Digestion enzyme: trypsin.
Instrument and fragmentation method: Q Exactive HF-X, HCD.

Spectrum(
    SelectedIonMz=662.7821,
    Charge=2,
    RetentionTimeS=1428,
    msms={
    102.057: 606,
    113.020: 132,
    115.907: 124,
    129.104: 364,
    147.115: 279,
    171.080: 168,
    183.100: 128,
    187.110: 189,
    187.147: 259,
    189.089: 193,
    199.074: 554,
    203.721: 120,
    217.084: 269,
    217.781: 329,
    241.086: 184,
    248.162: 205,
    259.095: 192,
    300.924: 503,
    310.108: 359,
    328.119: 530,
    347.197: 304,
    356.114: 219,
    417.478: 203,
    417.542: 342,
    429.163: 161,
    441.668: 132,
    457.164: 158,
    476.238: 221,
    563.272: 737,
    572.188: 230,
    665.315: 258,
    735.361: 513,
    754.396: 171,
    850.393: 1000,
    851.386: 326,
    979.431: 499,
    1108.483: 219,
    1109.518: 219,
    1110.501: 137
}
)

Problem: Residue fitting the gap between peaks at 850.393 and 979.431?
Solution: Subtraction gives 129.038, which matches the residue mass of glutamate (E) (129.043).

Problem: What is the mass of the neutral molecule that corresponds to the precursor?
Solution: 1323.550 Da, the result of (m/z minus 1.00728) times 2.

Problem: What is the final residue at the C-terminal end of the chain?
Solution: Lysine, i.e. K.

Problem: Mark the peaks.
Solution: y1 +K 147.115 | y3 +AE 347.197 | y4 +E 476.238 | y5 +S 563.272 | y7 +AT 735.361 | y8 +D 850.393 | y9 +E 979.431 | y10 +E 1108.483 | b2 +ES 217.084 | y1-H2O 129.104 | b2-H2O 199.074 | b3-H2O 328.119 | b4-H2O 457.164 | b5-H2O 572.188 | a1 102.057 | a2 189.089 | EE-H2O internal 241.086 | EE internal 259.095

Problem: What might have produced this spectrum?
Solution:
1. ESEEDATSEAEK 0.99

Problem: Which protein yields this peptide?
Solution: Ribonuclease Y (rny, A0AB35FX95, Leuconostoc gelidum), residues 175 to 186.

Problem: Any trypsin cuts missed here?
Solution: None.